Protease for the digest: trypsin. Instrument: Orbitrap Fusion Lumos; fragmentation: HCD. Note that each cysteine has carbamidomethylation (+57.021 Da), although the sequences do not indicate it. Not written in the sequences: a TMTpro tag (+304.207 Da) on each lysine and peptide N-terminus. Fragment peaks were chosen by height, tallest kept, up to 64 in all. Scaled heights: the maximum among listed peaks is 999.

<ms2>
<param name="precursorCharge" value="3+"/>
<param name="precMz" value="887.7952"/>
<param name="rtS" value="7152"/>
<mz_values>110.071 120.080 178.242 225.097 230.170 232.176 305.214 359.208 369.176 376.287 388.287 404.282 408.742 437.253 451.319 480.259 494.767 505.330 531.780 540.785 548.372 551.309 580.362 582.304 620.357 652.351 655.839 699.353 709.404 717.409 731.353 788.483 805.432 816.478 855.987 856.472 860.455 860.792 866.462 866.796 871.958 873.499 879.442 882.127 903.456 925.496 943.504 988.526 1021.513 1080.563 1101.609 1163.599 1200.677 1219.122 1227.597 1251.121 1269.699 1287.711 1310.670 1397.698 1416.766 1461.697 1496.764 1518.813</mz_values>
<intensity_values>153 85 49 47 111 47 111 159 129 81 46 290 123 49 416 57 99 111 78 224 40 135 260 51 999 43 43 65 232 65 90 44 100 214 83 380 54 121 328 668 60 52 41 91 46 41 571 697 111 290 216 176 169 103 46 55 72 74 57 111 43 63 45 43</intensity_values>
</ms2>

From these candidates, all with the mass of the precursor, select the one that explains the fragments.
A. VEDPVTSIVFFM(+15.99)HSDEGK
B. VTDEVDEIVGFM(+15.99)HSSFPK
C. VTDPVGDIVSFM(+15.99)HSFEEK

C, namely VTDPVGDIVSFM(+15.99)HSFEEK. b and y ion matches: 2 for A, 6 for B and 22 for C.

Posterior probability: 99%
Ion assignments: 451.319 -> y1, 580.362 -> y2, 709.404 -> y3, 856.472 -> y4, 943.504 -> y5, 1080.563 -> y6, 540.785 -> y6++, 1227.597 -> y7, 1461.697 -> y9, 731.353 -> y9++, 1021.513 -> y15++, 404.282 -> b1, 505.330 -> b2, 620.357 -> b3, 717.409 -> b4, 816.478 -> b5, 873.499 -> b6, 988.526 -> b7, 1101.609 -> b8, 1200.677 -> b9, 1287.711 -> b10, 903.456 -> b14++, 925.496 -> y5-H2O, 531.780 -> y6-H2O++, 1163.599 -> y7-CH4SO, 1310.670 -> y8-CH4SO, 1397.698 -> y9-CH4SO, 699.353 -> y9-CH4SO++, 1496.764 -> y10-CH4SO, 1269.699 -> b10-H2O, 1416.766 -> b11-H2O, 376.287 -> a1, 788.483 -> a5, 866.462 -> prec-CH4SO+++, 882.127 -> prec-NH3+++, 225.097 -> int HS, 369.176 -> int DPVG, 110.071 -> imm(H), 120.080 -> imm(F), 305.214 -> whole tag, 866.796 -> prec-CH4SO+++ iso1